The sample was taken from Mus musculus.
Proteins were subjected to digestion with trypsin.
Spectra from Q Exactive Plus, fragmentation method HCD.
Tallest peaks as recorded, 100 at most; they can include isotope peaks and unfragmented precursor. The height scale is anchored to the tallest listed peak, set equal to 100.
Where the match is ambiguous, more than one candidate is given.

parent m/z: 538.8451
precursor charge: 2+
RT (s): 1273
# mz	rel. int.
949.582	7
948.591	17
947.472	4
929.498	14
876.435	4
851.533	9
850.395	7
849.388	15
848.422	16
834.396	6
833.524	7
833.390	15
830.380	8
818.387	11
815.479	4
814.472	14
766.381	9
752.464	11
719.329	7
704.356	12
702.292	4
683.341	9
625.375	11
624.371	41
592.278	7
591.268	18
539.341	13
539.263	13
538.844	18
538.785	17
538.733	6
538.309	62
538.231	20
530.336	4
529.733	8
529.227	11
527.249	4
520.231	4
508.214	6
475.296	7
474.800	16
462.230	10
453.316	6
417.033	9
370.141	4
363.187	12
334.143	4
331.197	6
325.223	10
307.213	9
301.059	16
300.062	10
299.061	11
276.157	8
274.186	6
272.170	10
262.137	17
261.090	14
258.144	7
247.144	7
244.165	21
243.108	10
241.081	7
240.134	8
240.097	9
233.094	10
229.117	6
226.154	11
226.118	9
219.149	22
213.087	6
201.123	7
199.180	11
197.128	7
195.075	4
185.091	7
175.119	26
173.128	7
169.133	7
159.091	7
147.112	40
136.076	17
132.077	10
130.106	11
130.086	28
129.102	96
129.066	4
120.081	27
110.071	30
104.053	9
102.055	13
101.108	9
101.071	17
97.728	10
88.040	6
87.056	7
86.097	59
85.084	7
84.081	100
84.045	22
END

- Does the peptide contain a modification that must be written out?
  No reportable modification.

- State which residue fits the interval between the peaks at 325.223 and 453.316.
  That is a gap of 128.093, so it matches lysine (K) (residue mass 128.095).

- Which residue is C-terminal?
  K (lysine).

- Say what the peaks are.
  y_1	147.112
y_2	244.165
y_3	331.197
y_6	624.371
y_7	752.464
y_8	851.533
y_9	948.591
y_9^2	474.800
b_2	226.154
b_3	325.223
b_4	453.316
b_8	833.524
y_1-H2O	129.102
y_1-NH3	130.086
b_3-H2O	307.213
a_1	101.108
precursor^2	538.844
imm. K-NH3	84.081
imm. K-NH3 13C	85.084
y_1-H2O 13C	130.106
precursor^2 13C	539.341
y_6 13C	625.375

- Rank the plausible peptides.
  KPVKPPVSPK (high, 99%)